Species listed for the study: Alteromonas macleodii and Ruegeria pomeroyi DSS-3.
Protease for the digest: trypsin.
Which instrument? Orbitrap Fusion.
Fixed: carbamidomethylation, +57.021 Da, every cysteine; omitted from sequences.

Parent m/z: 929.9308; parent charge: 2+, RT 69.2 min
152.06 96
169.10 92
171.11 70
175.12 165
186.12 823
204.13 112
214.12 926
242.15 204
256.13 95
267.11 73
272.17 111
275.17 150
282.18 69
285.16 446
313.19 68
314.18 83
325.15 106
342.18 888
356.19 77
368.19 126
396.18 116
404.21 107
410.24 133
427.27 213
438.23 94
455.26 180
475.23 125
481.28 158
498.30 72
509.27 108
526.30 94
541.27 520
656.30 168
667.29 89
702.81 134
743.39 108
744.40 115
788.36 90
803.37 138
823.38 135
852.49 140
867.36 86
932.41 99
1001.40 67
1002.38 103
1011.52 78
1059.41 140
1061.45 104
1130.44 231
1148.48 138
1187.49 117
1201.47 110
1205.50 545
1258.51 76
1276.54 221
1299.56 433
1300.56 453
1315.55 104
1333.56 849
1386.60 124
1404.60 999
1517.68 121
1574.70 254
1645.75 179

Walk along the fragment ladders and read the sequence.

Precursor m/z 929.9308 at 2+ works out to 1857.847 Da neutral mass.

y ladder (C-terminus first), start = water + proton (19.018):
y2 204.13: +185.11 = a gap that fits G + K (order open)
y3 275.17: +71.04 = A
y4 404.21: +129.04 = E
y5 541.27: +137.06 = H
y6 656.30: +115.03 = D
y7 803.37: +147.07 = F
y8 932.41: +129.04 = E
y9 1061.45: +129.04 = E
y10 1148.48: +87.03 = S
y11 1205.50: +57.02 = G
y12 1276.54: +71.04 = A
y13 1333.56: +57.02 = G
y14 1404.60: +71.04 = A
y15 1517.68: +113.08 = L/I
y16 1574.70: +57.02 = G
y17 1645.75: +71.05 = A
Spacing between the final y ion and MH+: 213.10 = a gap that fits G + R, or N + V (order open)

b ladder (N-terminus first), start = proton (1.007):
b2 214.12: +213.11 = a gap that fits G + R, or N + V (order open)
b3 285.16: +71.04 = A
b4 342.18: +57.02 = G
b5 455.26: +113.08 = L/I
b6 526.30: +71.04 = A

So far the sequence reads [gap 213.11]AGLAGAGSEEFDHEA[gap 185.11], with masses in place of the unread parts. L is written for L/I.

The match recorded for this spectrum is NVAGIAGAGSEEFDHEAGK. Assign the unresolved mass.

213.11: NV, 213.111 by calculation
185.11: GK, 185.116 by calculation
Calculated mass 1857.849 Da; observed 1857.847 Da.

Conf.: 99%
Peaks accounted for:
internal VA	171.11
a(2)	186.12
y(2)	204.13
b(2)	214.12
internal AGI	242.15
internal HE	267.11
y(3)	275.17
b(3)	285.16
internal AGIA	313.19
a(4)	314.18
b(4)-NH3	325.15
b(4)	342.18
y(4)	404.21
a(5)	427.27
b(5)-NH3	438.23
b(5)	455.26
a(6)	498.30
b(6)-NH3	509.27
b(6)	526.30
y(5)	541.27
y(6)	656.30
y(13)++	667.29
y(14)++	702.81
y(7)	803.37
y(17)++	823.38
y(8)	932.41
y(9)	1061.45
y(10)	1148.48
y(11)-H2O	1187.49
y(11)	1205.50
y(12)	1276.54
y(13)-H2O	1315.55
y(13)	1333.56
y(14)	1404.60
y(15)	1517.68
y(16)	1574.70
y(17)	1645.75